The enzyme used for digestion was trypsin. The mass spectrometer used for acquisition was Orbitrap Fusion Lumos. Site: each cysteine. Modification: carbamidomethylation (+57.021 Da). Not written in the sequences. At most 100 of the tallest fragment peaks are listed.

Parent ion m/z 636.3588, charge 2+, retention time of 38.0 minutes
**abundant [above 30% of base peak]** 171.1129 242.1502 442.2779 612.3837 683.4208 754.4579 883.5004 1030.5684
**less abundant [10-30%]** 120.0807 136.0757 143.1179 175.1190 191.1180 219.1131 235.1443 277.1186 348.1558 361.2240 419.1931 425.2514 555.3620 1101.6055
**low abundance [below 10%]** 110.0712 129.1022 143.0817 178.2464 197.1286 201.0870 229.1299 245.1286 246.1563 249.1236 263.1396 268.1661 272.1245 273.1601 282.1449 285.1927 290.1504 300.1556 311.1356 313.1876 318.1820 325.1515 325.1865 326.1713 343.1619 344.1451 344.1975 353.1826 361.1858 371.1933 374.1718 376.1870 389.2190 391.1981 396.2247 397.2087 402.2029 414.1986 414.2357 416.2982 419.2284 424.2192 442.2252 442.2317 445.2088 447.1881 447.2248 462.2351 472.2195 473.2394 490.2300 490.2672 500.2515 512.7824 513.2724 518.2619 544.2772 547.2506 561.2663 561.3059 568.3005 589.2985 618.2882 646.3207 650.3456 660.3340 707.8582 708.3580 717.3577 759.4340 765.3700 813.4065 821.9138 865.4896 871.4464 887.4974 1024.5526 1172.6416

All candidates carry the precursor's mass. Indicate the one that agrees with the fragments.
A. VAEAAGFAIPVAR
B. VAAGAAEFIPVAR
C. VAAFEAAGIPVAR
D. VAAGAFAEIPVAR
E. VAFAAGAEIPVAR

Choice C (VAAFEAAGIPVAR).

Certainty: almost certain, 99%
Assigned peaks: y1 175.1190 | y2 246.1563 | y4 442.2779 | y5 555.3620 | y6 612.3837 | y7 683.4208 | y8 754.4579 | y9 883.5004 | y10 1030.5684 | y11 1101.6055 | y12 1172.6416 | b2 171.1129 | b3 242.1502 | b4 389.2190 | b5 518.2619 | b6 589.2985 | b7 660.3340 | b8 717.3577 | y2-17 229.1299 | y4-17 425.2514 | y9-18 865.4896 | b5-18 500.2515 | a2 143.1179 | a4 361.2240 | a5 490.2672 | a6 561.3059 | int AA 143.0817 | int AF-28 191.1180 | int PV 197.1286 | int EA 201.0870 | int AF 219.1131 | int FE-28 249.1236 | int GIP 268.1661 | int EAA 272.1245 | int FE 277.1186 | int AAF 290.1504 | int AAGI 313.1876 | int AFE 348.1558 | int AAFE 419.1931 | imm. F 120.0807